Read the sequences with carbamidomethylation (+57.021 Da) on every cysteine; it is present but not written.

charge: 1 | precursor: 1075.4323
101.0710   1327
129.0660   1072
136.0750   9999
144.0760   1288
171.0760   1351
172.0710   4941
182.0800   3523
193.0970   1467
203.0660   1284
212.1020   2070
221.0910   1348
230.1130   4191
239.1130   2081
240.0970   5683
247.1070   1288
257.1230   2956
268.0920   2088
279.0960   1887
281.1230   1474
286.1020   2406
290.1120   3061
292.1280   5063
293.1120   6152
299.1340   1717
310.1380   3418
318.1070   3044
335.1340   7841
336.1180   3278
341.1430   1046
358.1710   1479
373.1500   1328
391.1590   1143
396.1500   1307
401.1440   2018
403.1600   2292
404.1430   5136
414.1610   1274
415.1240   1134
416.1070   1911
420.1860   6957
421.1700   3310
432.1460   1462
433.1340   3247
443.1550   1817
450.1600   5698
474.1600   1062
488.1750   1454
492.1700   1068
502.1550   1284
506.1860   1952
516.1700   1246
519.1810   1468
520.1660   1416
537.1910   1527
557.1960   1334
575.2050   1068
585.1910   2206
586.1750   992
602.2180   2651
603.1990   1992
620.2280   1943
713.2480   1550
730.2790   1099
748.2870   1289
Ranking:
* NGYDSTQQY [very strong, 99%]
Formula: C45H62N12O19 | Share of listed intensity explained: 42% | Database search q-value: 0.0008 | Order taken from the database: N1-G2, T6-Q7
Peak annotations: imm(Q) at 101.0710 | imm(Y) at 136.0750 | a2 at 144.0760 | b2 at 172.0710 | y1 at 182.0800 | y2-H2O at 292.1280 | y2 at 310.1380 | b3 at 335.1340 | int GYD at 336.1180 | int TQQ at 358.1710 | y3-H2O at 420.1860 | b4-H2O at 432.1460 | b4-NH3 at 433.1340 | b4 at 450.1600 | b5-H2O at 519.1810 | b5-NH3 at 520.1660 | b5 at 537.1910 | b6-H2O at 620.2280 | b7-H2O at 748.2870

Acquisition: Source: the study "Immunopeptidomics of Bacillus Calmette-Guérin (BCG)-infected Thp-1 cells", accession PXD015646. The experiment did not involve protease digestion of the sample. Acquisition was done on Orbitrap Fusion Lumos.